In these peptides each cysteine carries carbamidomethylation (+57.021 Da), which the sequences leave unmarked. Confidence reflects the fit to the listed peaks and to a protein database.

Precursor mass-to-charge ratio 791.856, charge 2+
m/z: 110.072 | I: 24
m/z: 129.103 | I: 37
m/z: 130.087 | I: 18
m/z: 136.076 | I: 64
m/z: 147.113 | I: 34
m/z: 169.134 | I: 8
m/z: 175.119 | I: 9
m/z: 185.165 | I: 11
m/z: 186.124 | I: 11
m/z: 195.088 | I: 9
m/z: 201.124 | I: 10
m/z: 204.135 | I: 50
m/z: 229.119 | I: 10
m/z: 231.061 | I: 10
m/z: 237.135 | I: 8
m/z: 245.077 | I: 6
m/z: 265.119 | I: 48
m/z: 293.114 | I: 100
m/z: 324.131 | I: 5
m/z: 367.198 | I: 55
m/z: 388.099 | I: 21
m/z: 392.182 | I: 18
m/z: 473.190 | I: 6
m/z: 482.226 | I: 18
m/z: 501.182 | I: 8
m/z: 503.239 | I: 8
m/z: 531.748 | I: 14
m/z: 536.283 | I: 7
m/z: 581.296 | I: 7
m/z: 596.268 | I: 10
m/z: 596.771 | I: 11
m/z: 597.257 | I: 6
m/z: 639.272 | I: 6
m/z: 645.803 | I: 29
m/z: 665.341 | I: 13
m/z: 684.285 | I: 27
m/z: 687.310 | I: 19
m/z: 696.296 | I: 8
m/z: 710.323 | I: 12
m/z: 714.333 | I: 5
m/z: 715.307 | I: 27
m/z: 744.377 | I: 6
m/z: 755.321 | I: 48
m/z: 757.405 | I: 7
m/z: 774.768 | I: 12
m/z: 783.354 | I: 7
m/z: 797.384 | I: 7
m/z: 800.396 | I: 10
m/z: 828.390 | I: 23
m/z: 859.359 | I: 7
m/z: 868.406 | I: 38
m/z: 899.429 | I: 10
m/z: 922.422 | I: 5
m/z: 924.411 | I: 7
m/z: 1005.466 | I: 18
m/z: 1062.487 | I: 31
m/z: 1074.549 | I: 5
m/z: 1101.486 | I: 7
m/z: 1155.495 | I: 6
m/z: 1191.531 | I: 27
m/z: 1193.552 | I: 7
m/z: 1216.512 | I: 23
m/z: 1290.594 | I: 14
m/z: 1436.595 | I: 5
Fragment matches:
y1+ +K: 147.113
y2+ +G: 204.135
y3+ +Y: 367.198
y4+ +D: 482.226
y5+ +D: 597.257
y6+ +S: 684.285
y7+ +A: 755.321
y8+ +L: 868.406
y9+ +H: 1005.466
y9++: 503.239
y10+ +G: 1062.487
y10++: 531.748
y11+ +E: 1191.531
y11++: 596.268
y12+ +V: 1290.594
y12++: 645.803
y13++ +E: 710.323
b2+ +YE: 293.114
b3+ +V: 392.182
b6+ +EGH: 715.307
b7+ +L: 828.390
b8+ +A: 899.429
b10+ +SD: 1101.486
b11+ +D: 1216.512
b13+ +YG: 1436.595
y1-H2O+: 129.103
y1-NH3+: 130.087
y2-H2O+: 186.124
a2+: 265.119
a6+: 687.310
a7+: 800.396
internal GH: 195.088
internal EV-CO: 201.124
internal EV: 229.119
internal DD: 231.061
internal EGH: 324.131
immonium H: 110.072
immonium Y: 136.076
y11++ M+1: 596.771
Leading candidate: YEVEGHLASDDYGK - 99%
Mods: none
Theoretical neutral mass: 1581.6947 Da
Backbone bonds with an ion: 13 of 13
Organism: Homo sapiens
Measured neutral mass: 1581.697 Da
Residues the ladder does not order: none

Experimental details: The sample was taken from Homo sapiens. Sample conditions: material: kidney tissue; method: LC-MS/MS, Q Exactive HF. Spectra were acquired by HCD fragmentation.